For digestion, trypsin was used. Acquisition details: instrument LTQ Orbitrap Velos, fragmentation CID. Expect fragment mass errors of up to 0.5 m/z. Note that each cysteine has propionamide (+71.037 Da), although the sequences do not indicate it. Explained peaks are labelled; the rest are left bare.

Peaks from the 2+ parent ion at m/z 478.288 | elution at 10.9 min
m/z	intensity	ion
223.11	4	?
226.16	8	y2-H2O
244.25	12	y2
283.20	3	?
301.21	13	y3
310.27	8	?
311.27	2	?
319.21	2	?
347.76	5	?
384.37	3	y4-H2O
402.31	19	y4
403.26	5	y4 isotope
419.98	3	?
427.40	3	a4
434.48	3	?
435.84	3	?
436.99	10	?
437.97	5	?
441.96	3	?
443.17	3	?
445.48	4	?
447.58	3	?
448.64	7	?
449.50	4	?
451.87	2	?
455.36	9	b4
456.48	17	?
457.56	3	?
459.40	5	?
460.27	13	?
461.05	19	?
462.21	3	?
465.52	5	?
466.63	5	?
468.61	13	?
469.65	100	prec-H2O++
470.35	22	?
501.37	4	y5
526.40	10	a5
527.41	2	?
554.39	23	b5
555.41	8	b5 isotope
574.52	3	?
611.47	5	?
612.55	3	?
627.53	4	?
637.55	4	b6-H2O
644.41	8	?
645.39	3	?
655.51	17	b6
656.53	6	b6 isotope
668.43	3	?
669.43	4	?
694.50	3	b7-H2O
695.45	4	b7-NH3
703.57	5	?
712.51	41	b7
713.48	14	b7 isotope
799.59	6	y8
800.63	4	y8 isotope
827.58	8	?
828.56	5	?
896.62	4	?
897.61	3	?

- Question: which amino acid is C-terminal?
  That is lysine (K).

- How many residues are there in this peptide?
  The peptide has 9 residues.

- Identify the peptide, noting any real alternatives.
  RGQLVTGPK, 99%